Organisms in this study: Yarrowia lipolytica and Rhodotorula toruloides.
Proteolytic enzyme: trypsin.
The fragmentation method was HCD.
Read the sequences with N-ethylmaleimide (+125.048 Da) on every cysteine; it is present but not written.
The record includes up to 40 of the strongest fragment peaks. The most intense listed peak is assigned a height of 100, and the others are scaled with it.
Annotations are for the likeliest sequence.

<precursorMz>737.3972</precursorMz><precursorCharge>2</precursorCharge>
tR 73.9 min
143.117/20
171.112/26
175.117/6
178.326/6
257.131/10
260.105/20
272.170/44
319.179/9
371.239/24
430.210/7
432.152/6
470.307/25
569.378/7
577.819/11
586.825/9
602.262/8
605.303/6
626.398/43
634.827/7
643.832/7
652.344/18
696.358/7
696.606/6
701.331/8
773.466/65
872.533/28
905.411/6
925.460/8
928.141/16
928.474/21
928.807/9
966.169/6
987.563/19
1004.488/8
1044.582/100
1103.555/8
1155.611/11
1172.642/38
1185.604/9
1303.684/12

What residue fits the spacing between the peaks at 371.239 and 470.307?
The gap equals 99.068 and corresponds to valine (V), which has a residue mass of 99.068.

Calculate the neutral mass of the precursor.
The value is 1472.780 Da, the product of (m/z − 1.00728) and 2.

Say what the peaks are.
175.12 y(1); 272.17 y(2); 371.24 y(3); 470.31 y(4); 569.38 y(5); 626.40 y(6); 773.47 y(7); 872.53 y(8); 987.56 y(9); 1044.58 y(10); 1172.64 y(11); 586.83 y(11)^2; 1303.68 y(12); 652.34 y(12)^2; 171.11 b(2); 430.21 b(4); 602.26 b(6); 701.33 b(7); 905.41 b(9); 1004.49 b(10); 1103.56 b(11); 1155.61 y(11)-NH3; 577.82 y(11)-H2O^2; 643.83 y(12)-NH3^2; 1185.60 b(12)-NH3; 143.12 a(2); 260.11 int MQ; 432.15 int MQGD

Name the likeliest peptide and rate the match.
VAMQGDVFGVVVPR (near certain, 99%)

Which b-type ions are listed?
b2, b4, b6, b7, b9, b10 and b11.

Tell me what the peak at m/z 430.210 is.
The m/z 430.210 peak is b(4), meaning the first 4 residues (VAMQ), charge 1+.